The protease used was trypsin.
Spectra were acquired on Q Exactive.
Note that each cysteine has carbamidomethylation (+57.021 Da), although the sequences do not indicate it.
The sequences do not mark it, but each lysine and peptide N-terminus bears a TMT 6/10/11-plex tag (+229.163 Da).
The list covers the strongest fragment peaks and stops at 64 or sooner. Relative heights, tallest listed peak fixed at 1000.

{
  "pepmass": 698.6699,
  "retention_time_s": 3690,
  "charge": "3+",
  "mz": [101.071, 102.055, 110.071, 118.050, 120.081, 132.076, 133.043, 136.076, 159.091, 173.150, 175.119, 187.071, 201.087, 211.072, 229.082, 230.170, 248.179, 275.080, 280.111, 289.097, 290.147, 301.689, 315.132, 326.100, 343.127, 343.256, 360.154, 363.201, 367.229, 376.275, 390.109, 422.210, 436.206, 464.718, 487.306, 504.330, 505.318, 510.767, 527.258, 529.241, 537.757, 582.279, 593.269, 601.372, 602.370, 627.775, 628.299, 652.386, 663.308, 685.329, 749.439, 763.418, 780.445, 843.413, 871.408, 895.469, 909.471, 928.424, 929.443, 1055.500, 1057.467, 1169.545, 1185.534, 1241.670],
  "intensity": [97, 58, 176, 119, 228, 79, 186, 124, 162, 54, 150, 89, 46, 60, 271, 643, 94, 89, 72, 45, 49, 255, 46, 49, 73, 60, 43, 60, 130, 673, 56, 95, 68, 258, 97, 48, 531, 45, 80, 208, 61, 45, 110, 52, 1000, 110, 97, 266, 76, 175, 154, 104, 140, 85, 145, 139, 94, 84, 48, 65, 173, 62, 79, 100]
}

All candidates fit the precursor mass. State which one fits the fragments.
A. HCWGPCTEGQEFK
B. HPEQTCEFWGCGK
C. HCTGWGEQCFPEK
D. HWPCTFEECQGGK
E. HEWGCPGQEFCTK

Result: C, HCTGWGEQCFPEK. The b and y ion matches total 5 for A, 2 for B, 17 for C, 2 for D and 2 for E.

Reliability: almost certain
Fragment assignments: 376.28 -> y1 +K; 505.32 -> y2 +E; 602.37 -> y3 +P; 301.69 -> y3²⁺; 749.44 -> y4 +F; 909.47 -> y5 +C; 367.23 -> b1 +H; 527.26 -> b2 +C; 685.33 -> b4 +TG; 871.41 -> b5 +W; 436.21 -> b5²⁺; 928.42 -> b6 +G; 464.72 -> b6²⁺; 1057.47 -> b7 +E; 529.24 -> b7²⁺; 1185.53 -> b8 +Q; 593.27 -> b8²⁺; 487.31 -> y2-H2O; 843.41 -> a5; 187.07 -> internal GE; 289.10 -> internal QC; 315.13 -> internal GEQ; 101.07 -> imm. Q; 102.06 -> imm. E; 110.07 -> imm. H; 120.08 -> imm. F; 133.04 -> imm. C(cam); 159.09 -> imm. W; 230.17 -> whole tag